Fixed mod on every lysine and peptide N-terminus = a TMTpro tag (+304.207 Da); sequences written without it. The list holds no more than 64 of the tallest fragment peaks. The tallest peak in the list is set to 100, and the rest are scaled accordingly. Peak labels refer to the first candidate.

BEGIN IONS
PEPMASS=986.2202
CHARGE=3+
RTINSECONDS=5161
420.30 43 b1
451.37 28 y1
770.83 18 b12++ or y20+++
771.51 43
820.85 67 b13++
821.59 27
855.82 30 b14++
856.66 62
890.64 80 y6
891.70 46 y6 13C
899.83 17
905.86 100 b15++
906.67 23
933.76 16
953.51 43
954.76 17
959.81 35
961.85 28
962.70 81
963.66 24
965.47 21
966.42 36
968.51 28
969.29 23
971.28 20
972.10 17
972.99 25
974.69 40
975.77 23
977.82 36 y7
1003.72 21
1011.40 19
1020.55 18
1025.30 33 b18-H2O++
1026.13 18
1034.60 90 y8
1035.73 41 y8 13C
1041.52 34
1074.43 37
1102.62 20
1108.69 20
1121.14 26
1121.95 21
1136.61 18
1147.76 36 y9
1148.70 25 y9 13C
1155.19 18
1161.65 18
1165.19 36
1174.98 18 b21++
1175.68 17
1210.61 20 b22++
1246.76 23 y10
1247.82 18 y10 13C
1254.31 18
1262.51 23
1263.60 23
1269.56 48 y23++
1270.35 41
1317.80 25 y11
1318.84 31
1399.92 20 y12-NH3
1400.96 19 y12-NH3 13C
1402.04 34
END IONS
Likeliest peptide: N(+0.98)GVALTALDQDHVAVLGSPLAASK (0.45); or NGVALTALDQ(+0.98)DHVAVLGSPLAASK (0.30)
These differ only in where the modification sits.

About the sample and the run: Biological source: Homo sapiens. Sample details: strain: HEK293T; material: cultured cells; extract: AHA-labelled newly synthesized proteins, streptavidin enrichment. Protease used: trypsin. Measured on Orbitrap Fusion Lumos (CID). Low-resolution MS/MS; allow 0.5 m/z on fragment masses.